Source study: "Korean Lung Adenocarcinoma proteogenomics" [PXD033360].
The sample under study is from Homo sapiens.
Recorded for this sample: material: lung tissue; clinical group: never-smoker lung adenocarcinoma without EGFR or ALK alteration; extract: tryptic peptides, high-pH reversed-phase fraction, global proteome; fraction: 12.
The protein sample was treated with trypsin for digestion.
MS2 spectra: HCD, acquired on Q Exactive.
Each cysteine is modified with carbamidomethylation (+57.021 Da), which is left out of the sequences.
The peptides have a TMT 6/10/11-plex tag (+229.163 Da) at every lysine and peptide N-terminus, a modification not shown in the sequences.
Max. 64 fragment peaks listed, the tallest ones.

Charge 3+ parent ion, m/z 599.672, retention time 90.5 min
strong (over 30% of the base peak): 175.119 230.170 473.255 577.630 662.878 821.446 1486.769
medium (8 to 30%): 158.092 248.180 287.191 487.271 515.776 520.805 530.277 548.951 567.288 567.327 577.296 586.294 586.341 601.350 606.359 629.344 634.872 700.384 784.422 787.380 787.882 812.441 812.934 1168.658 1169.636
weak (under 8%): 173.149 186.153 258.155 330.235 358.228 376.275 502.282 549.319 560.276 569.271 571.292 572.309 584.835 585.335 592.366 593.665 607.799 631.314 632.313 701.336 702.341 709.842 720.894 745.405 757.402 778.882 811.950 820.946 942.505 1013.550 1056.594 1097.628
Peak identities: 158.092 = y1-NH3+ | 175.119 = y1+ | 230.170 = tag ion | 287.191 = b1+ | 330.235 = a2+ | 358.228 = b2+ | 473.255 = b3+ | 502.282 = a4+ | 520.805 = y8++ | 530.277 = b4+ | 549.319 = y9++ | 569.271 = y6-NH3+ | 584.835 = y10++ | 585.335 = y10++ 13C | 586.294 = y6+ | 593.665 = precursor-H2O+++ | 601.350 = a5+ | 606.359 = b9++ | 629.344 = b5+ | 634.872 = b10++ | 662.878 = y12++ | 700.384 = b6+ | 757.402 = b7+ | 811.950 = b14++ | 1097.628 = y9+ | 1168.658 = y10+
Candidate: GADGVAGPKGPAGER
Probability correct: 0.99
Chemical formula: C71[13C]8H131N21[15N]2O24
Calculated monoisotopic mass: 1795.9946 Da
Share of listed intensity explained: 43%
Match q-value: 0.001
Protein match: Collagen alpha-1(I) chain (COL1A1, P02452)
Peptide ends: one end was not made by the enzyme
Order taken from the database: P8-K9, P11-E14